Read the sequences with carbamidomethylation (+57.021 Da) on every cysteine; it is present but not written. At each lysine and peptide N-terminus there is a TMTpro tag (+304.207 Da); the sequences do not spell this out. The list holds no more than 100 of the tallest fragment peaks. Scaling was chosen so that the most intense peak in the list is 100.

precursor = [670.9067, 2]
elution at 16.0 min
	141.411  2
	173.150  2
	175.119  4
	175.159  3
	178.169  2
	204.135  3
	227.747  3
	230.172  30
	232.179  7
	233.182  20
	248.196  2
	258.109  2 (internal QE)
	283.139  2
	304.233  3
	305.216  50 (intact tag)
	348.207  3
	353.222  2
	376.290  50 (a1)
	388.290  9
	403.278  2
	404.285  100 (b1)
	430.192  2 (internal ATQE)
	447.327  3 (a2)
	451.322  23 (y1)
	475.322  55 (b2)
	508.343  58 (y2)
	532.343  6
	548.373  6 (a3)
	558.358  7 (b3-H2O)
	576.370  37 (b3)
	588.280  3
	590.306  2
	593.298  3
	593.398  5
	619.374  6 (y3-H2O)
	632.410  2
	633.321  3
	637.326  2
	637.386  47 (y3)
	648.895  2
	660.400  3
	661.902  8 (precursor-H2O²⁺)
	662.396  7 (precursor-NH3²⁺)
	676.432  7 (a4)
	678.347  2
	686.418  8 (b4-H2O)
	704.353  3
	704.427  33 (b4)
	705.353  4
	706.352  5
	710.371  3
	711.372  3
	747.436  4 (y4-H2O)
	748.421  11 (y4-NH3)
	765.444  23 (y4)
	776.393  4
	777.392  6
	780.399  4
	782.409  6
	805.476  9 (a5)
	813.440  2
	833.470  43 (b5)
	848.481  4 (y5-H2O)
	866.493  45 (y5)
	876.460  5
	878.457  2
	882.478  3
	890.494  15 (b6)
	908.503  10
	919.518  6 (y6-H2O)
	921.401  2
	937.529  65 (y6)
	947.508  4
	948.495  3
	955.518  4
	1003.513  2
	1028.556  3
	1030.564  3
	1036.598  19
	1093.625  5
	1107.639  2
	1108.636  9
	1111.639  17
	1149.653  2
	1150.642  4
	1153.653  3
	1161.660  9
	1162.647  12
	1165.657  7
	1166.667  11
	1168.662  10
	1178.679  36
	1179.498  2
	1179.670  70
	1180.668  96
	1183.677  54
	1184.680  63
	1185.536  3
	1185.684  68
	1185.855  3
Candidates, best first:
* VATQEGK, firm, 99%
Modified residues: only the fixed ones; Elemental formula: C46[13C]14H103N11[15N]4O18; Monoisotopic mass: 1339.7957 Da; Mass error: +2.4 ppm; Explained intensity: 51%; Cleavages seen: 6 of 6; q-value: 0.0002; Order not fixed by the main ion series: none

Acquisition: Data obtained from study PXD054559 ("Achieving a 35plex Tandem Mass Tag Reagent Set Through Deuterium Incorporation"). The material is from Homo sapiens. Sample conditions: material: cells. enzyme=trypsin. Fragmentation method: HCD.